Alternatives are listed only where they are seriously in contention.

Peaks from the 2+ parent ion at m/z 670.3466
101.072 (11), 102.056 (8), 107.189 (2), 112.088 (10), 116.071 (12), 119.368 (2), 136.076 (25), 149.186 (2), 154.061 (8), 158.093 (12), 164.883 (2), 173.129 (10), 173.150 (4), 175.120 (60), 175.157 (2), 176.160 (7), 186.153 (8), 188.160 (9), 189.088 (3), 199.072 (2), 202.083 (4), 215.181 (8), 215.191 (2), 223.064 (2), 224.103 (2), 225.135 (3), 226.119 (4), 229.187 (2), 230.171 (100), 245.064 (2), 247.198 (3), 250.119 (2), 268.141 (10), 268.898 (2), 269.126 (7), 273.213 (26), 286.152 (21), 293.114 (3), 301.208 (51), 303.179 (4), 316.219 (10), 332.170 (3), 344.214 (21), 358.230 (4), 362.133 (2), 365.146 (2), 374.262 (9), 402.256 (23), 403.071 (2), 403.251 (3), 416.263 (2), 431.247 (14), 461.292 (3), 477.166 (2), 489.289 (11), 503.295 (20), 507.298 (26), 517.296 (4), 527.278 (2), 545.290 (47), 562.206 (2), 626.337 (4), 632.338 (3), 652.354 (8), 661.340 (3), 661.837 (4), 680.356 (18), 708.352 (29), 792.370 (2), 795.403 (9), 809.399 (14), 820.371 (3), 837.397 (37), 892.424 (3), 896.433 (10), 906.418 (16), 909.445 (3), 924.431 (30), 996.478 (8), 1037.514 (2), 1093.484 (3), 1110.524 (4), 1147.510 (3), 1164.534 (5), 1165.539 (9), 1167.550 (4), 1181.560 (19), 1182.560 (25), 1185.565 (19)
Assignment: (+229.16)-NSNYESIQR
Confidence: confident, 99%
Molecular formula: C53[13C]4H91N16[15N]O20
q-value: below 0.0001
Source protein: Protein phosphatase PTC7 homolog (Pptc7, Q6NVE9)
Position in protein: 249-257
Order not fixed by the main ion series: none
Ion assignments:
  175.120 y1 +R
  303.179 y2 +Q
  416.263 y3 +I
  503.295 y4 +S
  632.338 y5 +E
  795.403 y6 +Y
  909.445 y7 +N
  996.478 y8 +S
  344.214 b1 +(+229.16)-N
  431.247 b2 +S
  545.290 b3 +N
  708.352 b4 +Y
  837.397 b5 +E
  924.431 b6 +S
  1037.514 b7 +I
  158.093 y1-NH3
  286.152 y2-NH3
  892.424 y7-NH3
  527.278 b3-H2O
  820.371 b5-NH3
  906.418 b6-H2O
  316.219 a1
  403.251 a2
  517.296 a3
  680.356 a4
  809.399 a5
  896.433 a6
  661.340 parent-H2O²⁺
  661.837 parent-NH3²⁺
  202.083 internal SN
  293.114 internal YE
  365.146 internal SNY
  101.072 immonium Q
  102.056 immonium E
  112.088 immonium R-NH3
  136.076 immonium Y
  230.171 tag ion

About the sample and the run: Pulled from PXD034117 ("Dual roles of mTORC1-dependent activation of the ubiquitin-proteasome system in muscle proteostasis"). The biological source of the sample is Mus musculus. Sample details: material: skeletal muscle. The protease here was trypsin. Measured on Q Exactive HF.